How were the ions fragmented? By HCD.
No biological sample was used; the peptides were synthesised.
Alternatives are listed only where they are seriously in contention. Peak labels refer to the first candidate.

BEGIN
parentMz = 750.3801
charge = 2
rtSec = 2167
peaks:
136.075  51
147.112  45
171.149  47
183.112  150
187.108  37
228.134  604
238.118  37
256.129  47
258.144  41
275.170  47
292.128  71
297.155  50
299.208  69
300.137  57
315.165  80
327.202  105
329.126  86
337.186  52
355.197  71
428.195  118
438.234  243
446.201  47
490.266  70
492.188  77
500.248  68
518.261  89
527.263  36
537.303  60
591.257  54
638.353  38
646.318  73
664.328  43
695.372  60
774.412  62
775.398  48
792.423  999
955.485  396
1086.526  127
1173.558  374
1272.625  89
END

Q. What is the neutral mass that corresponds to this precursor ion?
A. The value is 1498.746 Da, the product of (m/z − 1.00728) and 2.

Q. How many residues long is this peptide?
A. It has 14 residues.

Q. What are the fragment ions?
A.
ion	m/z
y1	147.11
y2	275.17
y3	438.23
y4	537.30
y5	638.35
y6	695.37
y7	792.42
y8	955.49
y9	1086.53
y10	1173.56
y11	1272.63
b3	228.13
b4	327.20
y2-NH3	258.14
y7-H2O	774.41
y7-NH3	775.40
b6-H2O	527.26
a4	299.21
VS internal	187.11
PGT-H2O internal	238.12
PGT internal	256.13
YQ internal	292.13
PGTV internal	355.20
PGTVY internal	518.26
PGTVYQ internal	646.32
imm Y	136.08

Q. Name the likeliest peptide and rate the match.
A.
1) GAVVSMYPGTVYQK: confident, 99%

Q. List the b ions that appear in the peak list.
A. b3 and b4.

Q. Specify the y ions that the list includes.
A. y1, y2, y3, y4, y5, y6, y7, y8, y9, y10 and y11.